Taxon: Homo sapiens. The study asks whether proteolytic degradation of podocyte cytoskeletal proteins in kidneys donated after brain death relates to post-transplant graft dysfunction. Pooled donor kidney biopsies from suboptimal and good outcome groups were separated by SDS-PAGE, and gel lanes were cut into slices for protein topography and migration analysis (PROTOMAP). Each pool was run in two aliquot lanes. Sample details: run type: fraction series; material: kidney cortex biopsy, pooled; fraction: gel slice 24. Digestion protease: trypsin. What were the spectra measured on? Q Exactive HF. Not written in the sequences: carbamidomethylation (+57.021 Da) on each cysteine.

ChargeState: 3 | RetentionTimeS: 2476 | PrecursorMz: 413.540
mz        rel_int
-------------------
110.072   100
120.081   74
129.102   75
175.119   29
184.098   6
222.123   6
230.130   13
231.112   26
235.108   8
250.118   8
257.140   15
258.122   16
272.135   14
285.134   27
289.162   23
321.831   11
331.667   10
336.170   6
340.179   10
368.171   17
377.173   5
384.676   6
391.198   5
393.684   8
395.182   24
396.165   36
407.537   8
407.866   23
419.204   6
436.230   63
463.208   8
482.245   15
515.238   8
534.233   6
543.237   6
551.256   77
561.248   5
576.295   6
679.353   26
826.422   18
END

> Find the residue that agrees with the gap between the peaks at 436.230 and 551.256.
Gap 115.026: aspartate (D), residue mass 115.027.

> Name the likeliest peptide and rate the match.
QFHFKDFNR (99%)

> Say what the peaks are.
[(110.072, "imm(H)"), (120.081, "imm(F)"), (175.119, "y1"), (257.140, "internal FH-CO"), (258.122, "b2-H2O"), (272.135, "y2-NH3"), (285.134, "internal FH"), (289.162, "y2"), (321.831, "y7+++"), (331.667, "y5-NH3++"), (336.170, "b5-NH3++"), (340.179, "y5++"), (391.198, "internal FKD"), (393.684, "b6-NH3++"), (395.182, "b3-H2O"), (396.165, "b3-NH3"), (407.537, "prec-H2O+++"), (407.866, "prec-NH3+++"), (419.204, "y3-NH3"), (436.230, "y3"), (482.245, "y7++"), (534.233, "y4-NH3"), (543.237, "b4-NH3"), (551.256, "y4"), (679.353, "y5"), (826.422, "y6")]